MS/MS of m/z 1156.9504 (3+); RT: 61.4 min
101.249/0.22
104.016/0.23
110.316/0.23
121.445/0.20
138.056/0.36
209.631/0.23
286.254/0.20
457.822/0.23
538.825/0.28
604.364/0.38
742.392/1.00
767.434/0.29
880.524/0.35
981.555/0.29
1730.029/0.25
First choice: [TMTpro]-AVEYLTLSSVASTDVLATVLEEMPPFPER 0.60
Observed mass: 3467.829 Da
Ion assignments:
| m/z | ion |
|---|---|
| 742.392 | y6 |
| 604.364 | b3 |
| 880.524 | b5 |
| 981.555 | b6 |
| 767.434 | b4 |

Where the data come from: The sample was prepared from Mus musculus. Experimental condition: material: medial prefrontal cortex. enzyme=trypsin. Instrument of acquisition: Orbitrap Fusion Lumos.